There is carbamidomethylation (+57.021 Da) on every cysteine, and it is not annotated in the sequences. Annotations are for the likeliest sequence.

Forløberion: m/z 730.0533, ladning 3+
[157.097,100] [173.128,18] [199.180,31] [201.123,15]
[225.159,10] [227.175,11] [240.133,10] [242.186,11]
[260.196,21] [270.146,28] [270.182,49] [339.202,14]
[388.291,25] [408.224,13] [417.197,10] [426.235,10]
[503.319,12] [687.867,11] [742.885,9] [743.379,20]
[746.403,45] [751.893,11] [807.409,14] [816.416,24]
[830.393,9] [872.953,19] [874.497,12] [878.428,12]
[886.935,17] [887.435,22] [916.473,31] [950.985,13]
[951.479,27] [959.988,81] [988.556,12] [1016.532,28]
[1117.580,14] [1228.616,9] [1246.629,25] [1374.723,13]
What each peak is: {"260.196": "y2 +LK", "388.291": "y3 +K", "503.319": "y4 +D", "746.403": "y7 +GGE", "874.497": "y8 +K", "1117.580": "y10 +EN", "1246.629": "y11 +E", "1374.723": "y12 +K", "687.867": "y12^2+", "751.893": "y13^2+ +Q", "816.416": "y14^2+ +E", "872.953": "y15^2+ +I", "916.473": "y16^2+ +S", "959.988": "y17^2+ +S", "1016.532": "y18^2+ +I", "157.097": "b1 +(+43.01)-I", "270.182": "b2 +I", "1228.616": "y11-H2O", "742.885": "y13-H2O^2+", "743.379": "y13-NH3^2+", "807.409": "y14-H2O^2+", "950.985": "y17-H2O^2+", "951.479": "y17-NH3^2+", "339.202": "b3-H2O", "426.235": "b4-H2O", "242.186": "a2", "173.128": "internal-IS-CO", "201.123": "internal-IS", "417.197": "internal-SSIE"}
Candidates, best first:
1. (+43.01)-IISSIEQKEENKGGEDKLK 99%
Mass error: -0.1 ppm
Intensity explained: 80%
Cleavages seen: 14 of 18
Protein: 14-3-3 protein epsilon (YWHAE, P62258)
Neutral mass: 2187.138 Da
Order taken from the database: E10-N11, G13-E15, L18-K19

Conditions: This sample is of Homo sapiens origin. Sample conditions: material: lung tissue; clinical group: adjacent non-tumor lung; method: label-free LC-MS/MS, Q Exactive, basic reversed-phase fractionation; fraction: bRPLC fraction 07. The proteins had been digested by trypsin. Ions fragmented via HCD.